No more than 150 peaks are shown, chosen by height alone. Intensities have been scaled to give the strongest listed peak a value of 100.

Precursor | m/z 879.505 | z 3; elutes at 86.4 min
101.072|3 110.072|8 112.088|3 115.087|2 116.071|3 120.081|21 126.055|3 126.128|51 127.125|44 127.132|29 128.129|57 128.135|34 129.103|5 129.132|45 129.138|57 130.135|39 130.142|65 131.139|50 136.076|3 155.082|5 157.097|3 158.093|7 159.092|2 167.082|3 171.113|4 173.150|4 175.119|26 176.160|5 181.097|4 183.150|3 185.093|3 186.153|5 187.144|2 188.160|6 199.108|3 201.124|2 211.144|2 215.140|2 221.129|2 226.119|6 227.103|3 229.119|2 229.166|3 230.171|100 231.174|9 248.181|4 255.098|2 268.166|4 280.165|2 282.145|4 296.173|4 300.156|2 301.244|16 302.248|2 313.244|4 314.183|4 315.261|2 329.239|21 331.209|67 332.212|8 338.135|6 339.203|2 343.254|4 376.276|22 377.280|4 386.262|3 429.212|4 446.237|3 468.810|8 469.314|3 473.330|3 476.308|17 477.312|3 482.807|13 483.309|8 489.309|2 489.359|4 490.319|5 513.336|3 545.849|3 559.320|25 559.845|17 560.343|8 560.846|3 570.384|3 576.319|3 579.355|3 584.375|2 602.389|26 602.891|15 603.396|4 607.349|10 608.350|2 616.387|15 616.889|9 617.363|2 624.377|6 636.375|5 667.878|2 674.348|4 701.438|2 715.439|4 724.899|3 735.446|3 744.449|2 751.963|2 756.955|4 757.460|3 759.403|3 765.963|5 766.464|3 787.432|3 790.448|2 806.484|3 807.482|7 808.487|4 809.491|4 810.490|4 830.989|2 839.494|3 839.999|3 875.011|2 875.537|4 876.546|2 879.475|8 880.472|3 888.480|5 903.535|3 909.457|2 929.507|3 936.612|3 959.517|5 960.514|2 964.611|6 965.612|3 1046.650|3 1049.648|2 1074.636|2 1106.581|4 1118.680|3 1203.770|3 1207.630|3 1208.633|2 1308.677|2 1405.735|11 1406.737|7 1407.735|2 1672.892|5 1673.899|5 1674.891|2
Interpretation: (tmt)-VFMK(tmt)PGLPTTFATLDIDGVR
Probability correct: 99%
Modifications: a TMT 6/10/11-plex tag on the N-terminus and a TMT 6/10/11-plex tag on K4; Chemical formula: C116[13C]8H200N26[15N]2O32S; Intensity explained: 79%; Bond coverage: 17 of 19; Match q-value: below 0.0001; Source protein: Gephyrin (Gphn, Q8BUV3); Residues: 632-651; Protein's organism: Mus musculus; Precursor neutral mass: 2635.493 Da; Order not shown by the fragments: P5-G6, G18-V19
Fragment ions: 112.088: immonium R-NH3, 120.081: immonium F, 126.128: reporter, 127.125: reporter, 127.132: reporter, 128.129: reporter, 128.135: reporter, 129.103: int GV-CO, 129.132: reporter, 129.138: reporter, 130.135: reporter, 130.142: reporter, 131.139: reporter, 155.082: int PG, 157.097: int GV, 158.093: y1-NH3, 171.113: int GL, 175.119: y1, 181.097: int PT-H2O, 183.150: int LP-CO, 187.144: int TL-CO, 199.108: int PT, 201.124: int LD-CO, 211.144: int LP, 215.140: int TL, 229.119: int LD, 230.171: whole tag, 231.174: whole tag isotope, 268.166: int PGL, 280.165: y5++, 282.145: int PTT-H2O, 300.156: int PTT, 301.244: a1, 302.248: a1 isotope, 314.183: y3-NH3, 329.239: b1, 331.209: y3, 332.212: y3 isotope, 429.212: y4-NH3, 446.237: y4, 476.308: b2, 477.312: b2 isotope, 482.807: b4++, 483.309: b4++ isotope, 489.309: int MK(tmt), 559.320: y5, 559.845: b6++, 560.343: b6++ isotope, 560.846: b6++ 2nd isotope, 579.355: a3, 607.349: b3, 608.350: b3 isotope, 616.387: b7++, 616.889: b7++ isotope, 636.375: int FMK(tmt), 674.348: y6, 715.439: b9++, 756.955: b10-H2O++, 757.460: b10-H2O++ isotope, 765.963: b10++, 766.464: b10++ isotope, 787.432: y7, 830.989: b11-NH3++, 839.494: b11++, 839.999: b11++ isotope, 875.011: b12++, 888.480: y8, 936.612: a4, 959.517: y9, 960.514: y9 isotope, 964.611: b4, 965.612: b4 isotope, 1106.581: y10, 1118.680: b6, 1207.630: y11, 1208.633: y11 isotope, 1308.677: y12, 1405.735: y13, 1406.737: y13 isotope, 1407.735: y13 2nd isotope, 1672.892: y16, 1673.899: y16 isotope, 1674.891: y16 2nd isotope

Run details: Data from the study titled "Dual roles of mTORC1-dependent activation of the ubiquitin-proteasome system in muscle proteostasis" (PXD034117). The sample comes from Mus musculus. Sample details: material: skeletal muscle. Digestion protease: trypsin. MS/MS acquired on Q Exactive HF.